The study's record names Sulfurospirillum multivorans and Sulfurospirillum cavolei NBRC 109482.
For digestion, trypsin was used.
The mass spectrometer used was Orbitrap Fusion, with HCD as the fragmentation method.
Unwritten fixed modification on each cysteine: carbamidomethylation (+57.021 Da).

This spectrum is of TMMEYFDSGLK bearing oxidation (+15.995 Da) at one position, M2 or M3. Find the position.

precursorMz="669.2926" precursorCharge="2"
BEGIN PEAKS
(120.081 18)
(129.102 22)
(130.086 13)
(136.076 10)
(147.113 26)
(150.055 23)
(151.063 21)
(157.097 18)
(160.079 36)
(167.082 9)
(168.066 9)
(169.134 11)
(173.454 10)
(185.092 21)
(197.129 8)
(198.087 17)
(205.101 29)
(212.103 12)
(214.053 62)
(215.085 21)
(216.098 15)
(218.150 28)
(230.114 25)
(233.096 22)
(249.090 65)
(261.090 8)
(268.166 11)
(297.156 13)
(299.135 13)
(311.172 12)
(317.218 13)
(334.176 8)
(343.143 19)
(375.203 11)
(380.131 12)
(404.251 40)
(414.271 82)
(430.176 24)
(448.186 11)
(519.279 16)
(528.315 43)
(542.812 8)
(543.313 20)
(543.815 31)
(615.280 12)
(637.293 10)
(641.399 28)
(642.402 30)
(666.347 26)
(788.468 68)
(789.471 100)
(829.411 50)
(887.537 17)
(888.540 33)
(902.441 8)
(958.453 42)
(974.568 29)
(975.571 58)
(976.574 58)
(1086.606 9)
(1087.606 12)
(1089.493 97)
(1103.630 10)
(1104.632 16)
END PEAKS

b2 at 249.090 and y9 at 1089.493 can be matched with the modification on M2, but not with it on M3. Modified at M2: TM(+15.99)MEYFDSGLK.

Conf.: good
What each peak is:
mz,ion
1089.493,y9
249.090,b2
829.411,y7
958.453,y8
404.251,y4
666.347,y6
147.113,y1
129.102,y1-H2O
185.092,b2-CH4SO
120.081,F immonium
519.279,y5
317.218,y3
130.086,y1-NH3
380.131,b3
136.076,Y immonium
637.293,precursor-CH4SO 2+
Probable co-eluting peptide: MTQSVFINPVAK [z=2] - y2 218.150, b2 233.096, y4 414.271, b4 448.186, y5 528.315, y6 641.399, y7 788.468, y8 887.537, y9 974.568